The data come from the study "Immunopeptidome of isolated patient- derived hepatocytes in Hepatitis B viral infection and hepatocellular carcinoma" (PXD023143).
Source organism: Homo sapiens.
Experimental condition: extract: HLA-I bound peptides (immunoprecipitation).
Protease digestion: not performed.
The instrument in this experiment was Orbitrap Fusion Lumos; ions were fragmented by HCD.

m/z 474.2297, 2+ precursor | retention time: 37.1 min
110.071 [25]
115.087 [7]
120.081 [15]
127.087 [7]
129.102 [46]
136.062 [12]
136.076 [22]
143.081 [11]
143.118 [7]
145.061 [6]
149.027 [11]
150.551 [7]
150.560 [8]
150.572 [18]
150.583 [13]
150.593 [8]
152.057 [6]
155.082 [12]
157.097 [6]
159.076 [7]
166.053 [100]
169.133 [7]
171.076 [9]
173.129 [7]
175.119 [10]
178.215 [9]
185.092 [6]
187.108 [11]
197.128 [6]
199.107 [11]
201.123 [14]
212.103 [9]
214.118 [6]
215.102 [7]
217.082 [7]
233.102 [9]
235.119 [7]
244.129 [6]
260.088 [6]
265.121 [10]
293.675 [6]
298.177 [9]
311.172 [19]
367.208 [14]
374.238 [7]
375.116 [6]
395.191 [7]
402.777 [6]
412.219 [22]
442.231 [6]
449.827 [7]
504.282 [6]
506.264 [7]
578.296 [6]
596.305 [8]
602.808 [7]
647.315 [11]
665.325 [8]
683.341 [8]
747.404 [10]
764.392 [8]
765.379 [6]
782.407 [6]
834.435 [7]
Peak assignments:
- 166.053: y1
- 265.121: y2
- 199.107: b2
- 298.177: b3
- 412.219: b4
- 596.305: b6
- 683.341: b7
- 782.407: b8
- 201.123: y2-CH4SO
- 395.191: b4-NH3
- 578.296: b6-H2O
- 665.325: b7-H2O
- 764.392: b8-H2O
- 765.379: b8-NH3
- 442.231: precursor-CH4SO++
- 311.172: int. PVN
First choice: TPVNPSSVM(ox) - confident, 99%
PTMs: oxidation on M9
Elemental formula: C39H66N10O15S
Calculated mass: 946.4430 Da
Matched intensity: 35%
Cleavages seen: 6 of 8
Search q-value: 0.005
Protein match: Mediator of RNA polymerase II transcription subunit 15 (MED15, Q96RN5)
Residues: 511-519
Species: Homo sapiens
Precursor neutral mass: 946.445 Da